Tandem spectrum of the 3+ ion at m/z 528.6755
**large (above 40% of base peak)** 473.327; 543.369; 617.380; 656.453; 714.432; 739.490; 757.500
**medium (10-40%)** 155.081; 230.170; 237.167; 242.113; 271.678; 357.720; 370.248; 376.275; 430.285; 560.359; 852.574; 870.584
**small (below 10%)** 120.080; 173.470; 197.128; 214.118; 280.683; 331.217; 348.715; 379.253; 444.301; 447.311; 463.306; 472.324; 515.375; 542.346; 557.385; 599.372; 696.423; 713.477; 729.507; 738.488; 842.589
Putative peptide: [TMT6plex]-TVIITLPGSPK[TMT6plex]
Estimated probability: 0.99
Mods: a TMT 6/10/11-plex tag on the N-terminus and a TMT 6/10/11-plex tag on K11
Monoisotopic mass: 1583.0064 Da
Neutral mass: 1583.005 Da
Residues whose order the peaks leave open: none
What each peak is:
  155.081 internal PG
  230.170 tag ion
  237.167 y2++
  242.113 internal PGS
  271.678 y3-H2O++
  280.683 y3++
  331.217 b1
  348.715 y5-H2O++
  357.720 y5++
  376.275 y1
  430.285 b2
  473.327 y2
  515.375 a3
  542.346 y3-H2O
  543.369 b3
  560.359 y3
  599.372 y4-H2O
  617.380 y4
  656.453 b4
  696.423 y5-H2O
  714.432 y5
  729.507 a5
  739.490 b5-H2O
  757.500 b5
  842.589 a6
  852.574 b6-H2O
  870.584 b6

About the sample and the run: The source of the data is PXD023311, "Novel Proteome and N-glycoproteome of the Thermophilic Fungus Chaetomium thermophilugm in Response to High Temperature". The material is from Thermochaetoides thermophila. Recorded for this sample: strain: CGMCC 3.17990; material: mycelium; medium: CCM medium; time: 3 days growth; temperature: 30, 50 and 55 °C mixed in one TMT set; fraction: 13. The digesting enzyme was trypsin. Spectra from Q Exactive Plus, fragmentation method HCD.